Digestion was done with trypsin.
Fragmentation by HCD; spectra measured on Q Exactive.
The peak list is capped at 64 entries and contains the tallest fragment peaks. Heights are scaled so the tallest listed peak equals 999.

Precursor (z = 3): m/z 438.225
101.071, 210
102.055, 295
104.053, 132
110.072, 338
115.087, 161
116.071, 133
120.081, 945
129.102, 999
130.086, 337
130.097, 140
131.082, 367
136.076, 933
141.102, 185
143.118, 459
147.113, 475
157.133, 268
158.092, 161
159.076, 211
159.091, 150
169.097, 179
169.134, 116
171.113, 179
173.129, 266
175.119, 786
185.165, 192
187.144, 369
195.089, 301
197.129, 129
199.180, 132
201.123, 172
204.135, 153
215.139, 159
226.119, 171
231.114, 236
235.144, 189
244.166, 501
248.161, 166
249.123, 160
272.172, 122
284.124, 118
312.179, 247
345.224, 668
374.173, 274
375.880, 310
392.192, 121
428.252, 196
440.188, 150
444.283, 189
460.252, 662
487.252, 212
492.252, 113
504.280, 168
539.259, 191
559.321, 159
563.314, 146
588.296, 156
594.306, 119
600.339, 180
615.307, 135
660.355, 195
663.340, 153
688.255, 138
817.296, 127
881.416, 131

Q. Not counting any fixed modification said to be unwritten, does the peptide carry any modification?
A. Nope.

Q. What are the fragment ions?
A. y1 +R = 175.119, y3 +GI = 345.224, y4 +D = 460.252, y5 +V = 559.321, b2 +GH = 195.089, b5 +TSG = 440.188, b6 +V = 539.259, y1-NH3 = 158.092, imm. H = 110.072

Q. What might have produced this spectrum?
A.
1) GHTSGVNTVDGIR [firm, 99%]

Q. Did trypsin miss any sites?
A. It has none.

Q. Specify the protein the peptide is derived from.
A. Elongator complex protein 2 (Elp2, Q7K4B3), residues 98 to 110.